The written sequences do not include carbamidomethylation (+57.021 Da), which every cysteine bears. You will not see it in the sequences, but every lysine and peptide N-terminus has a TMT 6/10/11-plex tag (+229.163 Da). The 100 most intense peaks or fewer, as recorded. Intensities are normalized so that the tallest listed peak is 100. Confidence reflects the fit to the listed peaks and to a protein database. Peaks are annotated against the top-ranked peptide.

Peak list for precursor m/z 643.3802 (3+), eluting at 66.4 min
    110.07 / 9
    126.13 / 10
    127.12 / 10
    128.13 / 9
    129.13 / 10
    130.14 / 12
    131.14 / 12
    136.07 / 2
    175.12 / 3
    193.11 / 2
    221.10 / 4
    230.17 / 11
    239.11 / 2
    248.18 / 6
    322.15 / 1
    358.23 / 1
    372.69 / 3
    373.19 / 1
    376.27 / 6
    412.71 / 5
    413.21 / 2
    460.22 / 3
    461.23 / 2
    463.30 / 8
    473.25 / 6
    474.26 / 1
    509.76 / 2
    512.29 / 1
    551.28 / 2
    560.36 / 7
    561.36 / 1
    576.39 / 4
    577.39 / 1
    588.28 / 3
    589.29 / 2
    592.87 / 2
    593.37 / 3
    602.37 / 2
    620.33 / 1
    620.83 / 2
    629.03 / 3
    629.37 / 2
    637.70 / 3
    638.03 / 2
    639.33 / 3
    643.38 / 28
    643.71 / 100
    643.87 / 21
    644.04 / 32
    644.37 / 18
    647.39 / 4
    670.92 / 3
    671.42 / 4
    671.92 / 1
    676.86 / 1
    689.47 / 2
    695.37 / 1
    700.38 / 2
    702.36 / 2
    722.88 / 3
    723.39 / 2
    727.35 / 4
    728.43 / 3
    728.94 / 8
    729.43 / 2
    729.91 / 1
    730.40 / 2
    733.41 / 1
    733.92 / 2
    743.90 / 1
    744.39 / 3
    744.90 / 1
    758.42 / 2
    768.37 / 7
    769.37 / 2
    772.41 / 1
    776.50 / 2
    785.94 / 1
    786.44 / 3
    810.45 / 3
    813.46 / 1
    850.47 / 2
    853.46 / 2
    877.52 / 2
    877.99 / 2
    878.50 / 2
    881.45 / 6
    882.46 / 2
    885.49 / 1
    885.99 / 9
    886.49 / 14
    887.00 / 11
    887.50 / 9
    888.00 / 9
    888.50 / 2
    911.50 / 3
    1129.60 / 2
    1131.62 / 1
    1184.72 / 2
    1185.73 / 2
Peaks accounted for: 643.38 [parent 3+] | 131.14 [tag reporter] | 130.14 [tag reporter] | 230.17 [tag ion] | 127.12 [tag reporter] | 126.13 [tag reporter] | 129.13 [tag reporter] | 128.13 [tag reporter] | 463.30 [y2] | 376.27 [y1] | 473.25 [b2] | 412.71 [b5-NH3 2+] | 576.39 [y3] | 727.35 [b4-NH3] | 671.42 [y10 2+ iso1] | 637.70 [parent-NH3 3+] | 728.43 [y11 2+] | 588.28 [b3] | 670.92 [y10 2+] | 593.37 [y9 2+ iso1] | 786.44 [y12 2+ iso1] | 372.69 [b4 2+] | 413.21 [b5-NH3 2+ iso1] | 592.87 [y9 2+] | 776.50 [y5] | 638.03 [parent-NH3 3+ iso1] | 620.83 [b9 2+ iso1] | 589.29 [b3 iso1] | 1184.72 [y9] | 689.47 [y4] | 785.94 [y12 2+] | 733.41 [b11 2+] | 474.26 [b2 iso1] | 358.23 [b1] | 671.92 [y10 2+ iso2] | 676.86 [b10 2+] | 373.19 [b4 2+ iso1] | 620.33 [b9 2+] | 577.39 [y3 iso1]
Best candidate: QDDRPPLTSLLSK (99%)
PTMs: only the fixed ones | Elemental formula: C79[13C]8H148N20[15N]2O26 | Calculated monoisotopic mass: 1927.1144 Da | Precursor mass error: +2.3 ppm | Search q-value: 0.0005 | Order not fixed by the main ion series: P5-T8

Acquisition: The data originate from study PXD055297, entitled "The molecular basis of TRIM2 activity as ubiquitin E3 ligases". The study's record names Homo sapiens and Mus musculus. Digestion enzyme: trypsin. Tandem mass spectra were obtained by HCD.